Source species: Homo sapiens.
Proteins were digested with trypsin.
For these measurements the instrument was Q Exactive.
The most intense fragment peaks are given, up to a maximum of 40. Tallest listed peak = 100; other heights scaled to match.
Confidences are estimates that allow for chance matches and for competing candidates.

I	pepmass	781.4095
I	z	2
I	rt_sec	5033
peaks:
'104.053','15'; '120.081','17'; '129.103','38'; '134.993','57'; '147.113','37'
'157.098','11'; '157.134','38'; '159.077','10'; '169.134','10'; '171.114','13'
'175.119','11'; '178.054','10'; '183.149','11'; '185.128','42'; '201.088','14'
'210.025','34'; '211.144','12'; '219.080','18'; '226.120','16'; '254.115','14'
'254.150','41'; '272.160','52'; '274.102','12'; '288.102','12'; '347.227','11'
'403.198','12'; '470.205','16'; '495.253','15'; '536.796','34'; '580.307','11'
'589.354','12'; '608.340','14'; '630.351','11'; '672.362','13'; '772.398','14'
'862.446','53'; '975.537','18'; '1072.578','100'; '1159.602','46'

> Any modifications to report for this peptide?
No, none.

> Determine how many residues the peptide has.
A total of 15 residues.

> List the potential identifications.
LASMSPIGTDLETVK
Probability: 0.99
Other candidates: none

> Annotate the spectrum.
104.053 is M immonium, 129.103 is y1-H2O, 147.113 is y1, 157.134 is a2, 159.077 is internal AS, 171.114 is internal IG, 183.149 is internal PI-CO, 185.128 is b2, 211.144 is internal PI, 219.080 is internal SM, 254.150 is b3-H2O, 272.160 is b3, 274.102 is internal GTD, 347.227 is y3, 403.198 is b4, 536.796 is y10²⁺, 580.307 is y11²⁺, 589.354 is y5, 772.398 is parent-H2O²⁺, 862.446 is y8, 975.537 is y9, 1072.578 is y10, 1159.602 is y11

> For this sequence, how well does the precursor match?
The error is -1.6 ppm relative to the theoretical m/z of 781.4107.

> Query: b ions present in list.
b2, b3 and b4.

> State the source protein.
Dystonin (DST, Q03001), residues 6290 to 6304.